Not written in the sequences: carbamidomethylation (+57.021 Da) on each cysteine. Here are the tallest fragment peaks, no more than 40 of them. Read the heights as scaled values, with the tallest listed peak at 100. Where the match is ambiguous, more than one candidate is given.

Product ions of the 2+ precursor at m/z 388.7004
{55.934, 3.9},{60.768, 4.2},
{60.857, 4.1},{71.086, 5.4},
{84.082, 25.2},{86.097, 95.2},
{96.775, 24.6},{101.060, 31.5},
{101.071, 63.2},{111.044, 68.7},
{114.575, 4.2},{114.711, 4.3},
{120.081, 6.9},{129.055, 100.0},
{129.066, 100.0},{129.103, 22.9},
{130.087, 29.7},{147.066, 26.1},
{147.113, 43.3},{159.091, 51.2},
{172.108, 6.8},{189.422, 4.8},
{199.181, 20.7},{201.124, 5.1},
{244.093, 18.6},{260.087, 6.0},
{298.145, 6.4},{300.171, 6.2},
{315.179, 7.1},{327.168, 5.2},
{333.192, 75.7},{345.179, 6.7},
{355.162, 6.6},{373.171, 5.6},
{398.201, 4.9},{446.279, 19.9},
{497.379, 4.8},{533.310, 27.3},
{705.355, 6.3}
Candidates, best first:
1. AGDSLWK | 0.99
Mods: none
Formula: C35H53N9O11
Calculated monoisotopic mass: 775.3865 Da
Precursor mass error: -0.3 ppm
Matched intensity: 63%
Taxon: Bacillus subtilis
Stretches of unproven order: none
Ion assignments:
- 84.08: imm(K-NH3)
- 86.10: imm(L/I)
- 101.07: a2
- 129.07: b2
- 129.10: y1-H2O
- 130.09: y1-NH3
- 147.11: y1
- 159.09: imm(W)
- 201.12: int(SL)
- 244.09: b3
- 260.09: int(GDS)
- 300.17: int(LW)
- 315.18: y2-H2O
- 333.19: y2
- 373.17: int(GDSL)
- 446.28: y3
- 533.31: y4
- 705.36: y6

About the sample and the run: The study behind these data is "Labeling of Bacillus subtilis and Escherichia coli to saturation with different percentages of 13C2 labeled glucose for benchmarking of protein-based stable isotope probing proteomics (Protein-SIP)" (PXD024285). The study covers Escherichia coli and Bacillus subtilis subsp. subtilis 6051-HGW. Protease used: trypsin. Acquired on Q Exactive Plus with HCD.